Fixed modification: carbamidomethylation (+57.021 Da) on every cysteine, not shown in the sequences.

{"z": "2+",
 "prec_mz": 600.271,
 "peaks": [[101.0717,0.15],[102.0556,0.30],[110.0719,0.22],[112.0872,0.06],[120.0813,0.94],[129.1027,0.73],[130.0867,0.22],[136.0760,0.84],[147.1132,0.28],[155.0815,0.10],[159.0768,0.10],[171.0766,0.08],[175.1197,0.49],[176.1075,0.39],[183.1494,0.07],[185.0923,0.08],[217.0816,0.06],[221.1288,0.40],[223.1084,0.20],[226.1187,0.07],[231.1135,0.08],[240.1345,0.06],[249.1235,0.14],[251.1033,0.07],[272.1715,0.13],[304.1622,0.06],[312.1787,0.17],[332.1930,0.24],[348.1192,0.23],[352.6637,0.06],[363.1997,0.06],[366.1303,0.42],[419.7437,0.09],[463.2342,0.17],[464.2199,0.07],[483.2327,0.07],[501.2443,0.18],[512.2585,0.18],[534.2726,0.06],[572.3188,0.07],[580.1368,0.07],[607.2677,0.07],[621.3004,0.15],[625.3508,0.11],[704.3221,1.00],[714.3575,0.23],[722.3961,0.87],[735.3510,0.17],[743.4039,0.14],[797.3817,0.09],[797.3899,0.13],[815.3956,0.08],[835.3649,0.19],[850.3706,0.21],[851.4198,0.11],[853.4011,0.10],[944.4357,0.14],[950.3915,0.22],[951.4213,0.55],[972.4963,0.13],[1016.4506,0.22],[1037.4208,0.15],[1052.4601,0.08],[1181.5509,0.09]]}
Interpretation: FTTDNSAMGQK
Certainty: very strong, 99%
Calculated mass: 1198.5288 Da
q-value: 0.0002
Protein match: ODAD1 central coiled coil region domain-containing protein (Tb05.1P6.560, Q57ZQ9)
Neutral mass: 1198.527 Da
Peak annotations: 101.0717 -> imm. Q | 120.0813 -> imm. F | 129.1027 -> y1-H2O | 130.0867 -> y1-NH3 | 147.1132 -> y1 | 221.1288 -> a2 | 231.1135 -> b2-H2O | 249.1235 -> b2 | 332.1930 -> y3 | 463.2342 -> y4 | 534.2726 -> y5 | 621.3004 -> y6 | 735.3510 -> y7 | 850.3706 -> y8 | 951.4213 -> y9 | 1052.4601 -> y10

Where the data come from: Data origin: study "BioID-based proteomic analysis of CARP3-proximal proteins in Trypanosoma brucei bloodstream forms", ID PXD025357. Source organism: Trypanosoma brucei. Sample conditions: material: cells; time: bloodstream form. The proteins underwent trypsin digestion. These spectra were measured on Q Exactive. The peak lists were processed by MaxQuant, which moves fragments of known charge to their 1+ m/z.